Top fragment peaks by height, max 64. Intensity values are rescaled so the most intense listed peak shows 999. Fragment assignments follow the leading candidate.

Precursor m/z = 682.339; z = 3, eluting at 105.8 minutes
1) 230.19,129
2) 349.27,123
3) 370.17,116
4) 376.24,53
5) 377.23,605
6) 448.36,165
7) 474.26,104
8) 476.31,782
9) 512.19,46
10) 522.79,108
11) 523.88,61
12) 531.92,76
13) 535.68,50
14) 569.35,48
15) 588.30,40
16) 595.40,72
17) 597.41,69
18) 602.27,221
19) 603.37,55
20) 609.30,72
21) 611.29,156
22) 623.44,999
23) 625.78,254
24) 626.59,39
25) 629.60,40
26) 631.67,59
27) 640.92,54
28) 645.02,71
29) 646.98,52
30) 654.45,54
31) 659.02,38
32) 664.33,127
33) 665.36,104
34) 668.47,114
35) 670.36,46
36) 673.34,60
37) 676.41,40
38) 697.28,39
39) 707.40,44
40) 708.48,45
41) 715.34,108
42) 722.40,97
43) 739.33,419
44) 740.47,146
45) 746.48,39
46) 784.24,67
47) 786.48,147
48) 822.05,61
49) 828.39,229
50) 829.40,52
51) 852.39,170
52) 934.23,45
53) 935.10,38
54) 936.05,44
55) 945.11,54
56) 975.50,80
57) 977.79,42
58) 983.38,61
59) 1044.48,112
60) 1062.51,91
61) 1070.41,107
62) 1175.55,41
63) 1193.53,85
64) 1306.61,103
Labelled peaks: y3 +AC[Nethylmaleimide]R = 474.26; y4 +Q = 602.27; y5 +H = 739.33; y5++ = 370.17; y6 +L = 852.39; y7 +M = 983.38; y8 +S = 1070.41; y8++ = 535.68; y9++ +F = 609.30; b4 = 715.34; b5 +L = 828.39; b6 +F = 975.50; b7 +S = 1062.51; b7++ = 531.92; b8 +M = 1193.53; b8++ = 597.41; b9 +L = 1306.61; b10++ +H = 722.40; b11++ +Q = 786.48; b12++ +A = 822.05; b13++ +C[Nethylmaleimide] = 936.05; b3-NH3 = 611.29; b4-H2O = 697.28; b7-H2O = 1044.48; b7-H2O++ = 522.79; b8-H2O = 1175.55; b8-H2O++ = 588.30; y4 isotope = 603.37; y5 isotope = 740.47; b5 isotope = 829.40
Best hit: [TMT6plex]-C[Nethylmaleimide]LGSLFSMLHQAC[Nethylmaleimide]R (confidence 99%)
Modified residues: a TMT 6/10/11-plex tag on the N-terminus, N-ethylmaleimide on C1 and N-ethylmaleimide on C13
Cleavages seen: 10 of 13
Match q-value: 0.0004
Taxon: Mus musculus
Order not shown by the fragments: C1-S4

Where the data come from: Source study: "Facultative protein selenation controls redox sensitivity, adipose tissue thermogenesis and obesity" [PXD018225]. Sample species: Mus musculus. The peptides come from proteins digested with trypsin. Precursors were fragmented using CID; instrument: LTQ Orbitrap Velos. Low-resolution MS/MS; allow 0.5 m/z on fragment masses.